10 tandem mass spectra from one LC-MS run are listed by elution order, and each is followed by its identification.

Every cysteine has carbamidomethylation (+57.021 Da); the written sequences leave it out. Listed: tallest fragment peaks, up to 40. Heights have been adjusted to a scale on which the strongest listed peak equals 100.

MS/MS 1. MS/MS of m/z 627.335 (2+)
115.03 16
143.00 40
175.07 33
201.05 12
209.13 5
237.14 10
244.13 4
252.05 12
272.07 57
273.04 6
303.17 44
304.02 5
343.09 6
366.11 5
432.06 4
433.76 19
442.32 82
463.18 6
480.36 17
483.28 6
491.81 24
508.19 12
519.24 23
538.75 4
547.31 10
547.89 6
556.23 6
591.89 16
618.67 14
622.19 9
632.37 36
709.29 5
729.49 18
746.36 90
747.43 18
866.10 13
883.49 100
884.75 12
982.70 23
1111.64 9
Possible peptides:
#1 AAEVHNLSEKR - very strong
Assigned peaks:
115.03,a2
143.00,b2
175.07,y1
244.13,a3
272.07,b3
303.17,y2
343.09,a4
442.32,y7++
491.81,y8++
508.19,b5
519.24,y4
547.31,y9-H2O++
556.23,y9++
591.89,y10++
622.19,b6
632.37,y5
746.36,y6
747.43,y6 isotope
883.49,y7
982.70,y8
1111.64,y9

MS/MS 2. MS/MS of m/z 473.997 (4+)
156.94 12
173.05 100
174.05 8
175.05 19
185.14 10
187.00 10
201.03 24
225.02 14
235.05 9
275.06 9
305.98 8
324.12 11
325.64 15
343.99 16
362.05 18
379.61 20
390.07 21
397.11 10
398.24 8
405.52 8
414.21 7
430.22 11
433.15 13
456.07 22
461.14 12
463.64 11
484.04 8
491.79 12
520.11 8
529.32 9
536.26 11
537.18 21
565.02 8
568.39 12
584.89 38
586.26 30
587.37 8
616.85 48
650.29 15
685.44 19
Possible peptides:
#1 SLVSHHPPSDSVLM[Oxidation]SKR - very strong
Assigned peaks:
173.05,a2
175.05,y1
201.03,b2
325.64,y5++
379.61,b7++
390.07,y3
529.32,b10++
537.18,y4
565.02,y15+++
568.39,y10++
616.85,y11++
650.29,y5
685.44,y12++

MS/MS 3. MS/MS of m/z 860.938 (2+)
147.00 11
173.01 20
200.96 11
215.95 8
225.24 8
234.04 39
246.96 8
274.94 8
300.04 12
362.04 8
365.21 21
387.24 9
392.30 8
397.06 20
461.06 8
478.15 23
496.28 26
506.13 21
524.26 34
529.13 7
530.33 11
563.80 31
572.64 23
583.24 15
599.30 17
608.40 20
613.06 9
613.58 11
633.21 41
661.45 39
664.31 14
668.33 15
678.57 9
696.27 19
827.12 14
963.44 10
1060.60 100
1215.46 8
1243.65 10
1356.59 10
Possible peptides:
#1 SLVSHHPPSDSVLMSK - very strong
Assigned peaks:
147.00,y1
173.01,a2
200.96,b2
215.95,y2-H2O
234.04,y2
300.04,b3
365.21,y3
387.24,b4
461.06,y4-NH3
478.15,y4
496.28,a5
506.13,b5-H2O
524.26,b5
529.13,b10++
563.80,b11-H2O++
572.64,b11++
599.30,y11++
633.21,a6
661.45,b6
664.31,y6
963.44,y9
1060.60,y10
1215.46,a12
1243.65,b12
1356.59,b13

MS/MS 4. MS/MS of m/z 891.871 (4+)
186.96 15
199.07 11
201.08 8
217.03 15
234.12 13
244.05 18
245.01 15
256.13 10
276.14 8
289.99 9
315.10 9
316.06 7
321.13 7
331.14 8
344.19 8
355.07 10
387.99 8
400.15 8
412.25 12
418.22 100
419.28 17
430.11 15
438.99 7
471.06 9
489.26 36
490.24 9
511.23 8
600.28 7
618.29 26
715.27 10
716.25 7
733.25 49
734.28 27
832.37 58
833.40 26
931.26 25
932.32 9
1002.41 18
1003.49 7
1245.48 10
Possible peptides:
#1 VSSSSVGASGNETDEYDCESEEGGEAVVDEAPSSK - strong
Assigned peaks:
186.96,b2
217.03,y2-NH3
234.12,y2
256.13,b3-H2O
321.13,y3
400.15,y4-H2O
418.22,y4
419.28,y4 isotope
430.11,b5-H2O
489.26,y5
490.24,y5 isotope
600.28,y6-H2O
618.29,y6
715.27,y7-H2O
733.25,y7
734.28,y7 isotope
832.37,y8
833.40,y8 isotope
931.26,y18-H2O++ or y9
1002.41,y10
1003.49,y10 isotope
1245.48,y13

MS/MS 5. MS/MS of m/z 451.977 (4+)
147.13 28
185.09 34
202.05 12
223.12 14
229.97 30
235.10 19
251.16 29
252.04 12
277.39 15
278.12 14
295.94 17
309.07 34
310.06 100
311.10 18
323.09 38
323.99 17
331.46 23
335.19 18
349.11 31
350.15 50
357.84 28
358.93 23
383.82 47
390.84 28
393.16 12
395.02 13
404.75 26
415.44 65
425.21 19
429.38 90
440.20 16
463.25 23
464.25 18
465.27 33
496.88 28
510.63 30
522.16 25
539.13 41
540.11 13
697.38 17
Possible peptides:
#1 LVHLPHCYFVNDYK - very strong
Assigned peaks:
147.13,y1
185.09,a2
310.06,y2
349.11,b6++
350.15,b3
393.16,y6++
425.21,y3
429.38,b7++
463.25,b4
510.63,b8++
522.16,y4-NH3
539.13,y4
540.11,y4 isotope
697.38,b6

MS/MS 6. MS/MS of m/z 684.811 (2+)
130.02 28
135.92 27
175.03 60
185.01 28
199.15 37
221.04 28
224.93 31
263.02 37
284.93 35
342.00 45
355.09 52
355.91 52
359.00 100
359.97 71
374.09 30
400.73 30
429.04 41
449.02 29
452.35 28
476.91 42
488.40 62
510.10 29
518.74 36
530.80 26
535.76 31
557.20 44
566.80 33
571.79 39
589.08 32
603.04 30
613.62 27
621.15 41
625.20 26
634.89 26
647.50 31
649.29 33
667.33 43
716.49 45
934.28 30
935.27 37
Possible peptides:
#1 M[Oxidation]DTASMLDEAIR - strong
Assigned peaks:
175.03,y1
263.02,b2
359.00,y3 or y6++
488.40,y4
603.04,y5
625.20,a6
716.49,y6
934.28,y8

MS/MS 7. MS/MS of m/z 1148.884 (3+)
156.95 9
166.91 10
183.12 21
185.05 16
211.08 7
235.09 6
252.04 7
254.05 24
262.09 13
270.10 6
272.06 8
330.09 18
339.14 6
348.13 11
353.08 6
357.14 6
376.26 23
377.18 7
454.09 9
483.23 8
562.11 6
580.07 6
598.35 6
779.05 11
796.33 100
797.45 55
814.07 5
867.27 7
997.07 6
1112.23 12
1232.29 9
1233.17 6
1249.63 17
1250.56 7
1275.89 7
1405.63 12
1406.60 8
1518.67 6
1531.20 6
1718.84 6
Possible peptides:
#1 SSPLPSYYSPATTTTTASLIGVHGSGDPHADNSR - strong
Assigned peaks:
156.95,b2-H2O or y1-H2O
254.05,b3-H2O
262.09,y2
272.06,b3
357.14,a4
376.26,y3
377.18,y3 isotope
562.11,y5
796.33,y7
797.45,y7 isotope
1232.29,y25++
1249.63,y12
1250.56,y12 isotope
1275.89,y26++
1405.63,y14
1406.60,y14 isotope
1518.67,y15
1531.20,y30++
1718.84,y17

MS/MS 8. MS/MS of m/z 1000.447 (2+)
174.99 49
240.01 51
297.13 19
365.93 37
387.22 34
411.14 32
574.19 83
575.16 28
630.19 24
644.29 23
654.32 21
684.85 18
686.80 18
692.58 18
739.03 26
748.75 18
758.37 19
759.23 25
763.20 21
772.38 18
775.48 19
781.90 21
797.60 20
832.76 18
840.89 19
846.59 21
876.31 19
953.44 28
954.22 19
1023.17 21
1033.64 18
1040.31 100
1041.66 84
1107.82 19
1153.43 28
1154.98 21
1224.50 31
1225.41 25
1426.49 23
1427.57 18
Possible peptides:
#1 [Gln->pyro-Glu]-QQGNYSDAISCYNEVLR - very strong
Assigned peaks:
174.99,y1
240.01,b2
297.13,b3
387.22,y3
411.14,b4
574.19,b5
575.16,b5 isotope
630.19,y5
644.29,b6-NH3
758.37,b7-H2O
759.23,b7-NH3
953.44,y7
1040.31,y8
1153.43,y9
1224.50,y10
1225.41,y10 isotope
1426.49,y12
1427.57,y12 isotope

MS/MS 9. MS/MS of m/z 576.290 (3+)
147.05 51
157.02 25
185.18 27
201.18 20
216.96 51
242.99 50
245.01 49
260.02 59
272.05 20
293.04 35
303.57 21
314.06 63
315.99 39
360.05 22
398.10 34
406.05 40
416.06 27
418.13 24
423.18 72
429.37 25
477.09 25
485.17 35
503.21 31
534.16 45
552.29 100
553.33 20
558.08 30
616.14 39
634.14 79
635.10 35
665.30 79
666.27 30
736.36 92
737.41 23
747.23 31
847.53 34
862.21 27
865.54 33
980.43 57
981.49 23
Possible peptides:
#1 TDKASMLDEAIEYLK - very strong
Assigned peaks:
147.05,y1
216.96,b2
260.02,y2
398.10,b4-H2O
416.06,b4
423.18,y3
485.17,b5-H2O
503.21,b5
552.29,y4
553.33,y4 isotope
634.14,b6
635.10,b6 isotope
665.30,y5
666.27,y5 isotope
736.36,y6
737.41,y6 isotope
747.23,b7
862.21,b8
865.54,y7
980.43,y8
981.49,y8 isotope

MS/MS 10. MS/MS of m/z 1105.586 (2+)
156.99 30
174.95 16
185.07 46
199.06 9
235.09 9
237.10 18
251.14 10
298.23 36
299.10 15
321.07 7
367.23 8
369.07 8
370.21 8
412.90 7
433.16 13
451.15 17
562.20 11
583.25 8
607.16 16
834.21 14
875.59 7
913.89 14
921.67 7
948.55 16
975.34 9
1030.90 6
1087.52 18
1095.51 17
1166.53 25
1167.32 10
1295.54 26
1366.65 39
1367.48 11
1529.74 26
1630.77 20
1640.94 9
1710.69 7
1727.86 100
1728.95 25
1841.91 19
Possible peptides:
#1 AILANPTYAEAFNNLGVLYR - very strong
Assigned peaks:
156.99,a2 or y1-H2O
174.95,y1
185.07,b2
298.23,b3
321.07,y2-NH3
369.07,b4
433.16,y3-H2O
451.15,y3
562.20,b6-H2O
607.16,y5
834.21,y7
921.67,y16++
948.55,y8
1087.52,a11
1095.51,y9
1166.53,y10
1295.54,y11
1366.65,y12
1367.48,y12 isotope
1529.74,y13
1630.77,y14
1710.69,y15-NH3
1727.86,y15
1728.95,y15 isotope
1841.91,y16

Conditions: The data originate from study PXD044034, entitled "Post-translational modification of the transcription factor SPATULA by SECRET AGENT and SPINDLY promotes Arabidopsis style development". Sample source (organism): Arabidopsis thaliana. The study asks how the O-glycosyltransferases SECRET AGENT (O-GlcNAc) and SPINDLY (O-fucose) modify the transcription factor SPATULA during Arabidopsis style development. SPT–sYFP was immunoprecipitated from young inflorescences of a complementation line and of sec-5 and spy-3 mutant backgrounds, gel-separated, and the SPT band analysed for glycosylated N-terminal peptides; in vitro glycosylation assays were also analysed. The proteins were cleaved with trypsin. The fragmentation method was HCD, and the measurements were made on Orbitrap Fusion. Expect fragment mass errors of up to 0.5 m/z.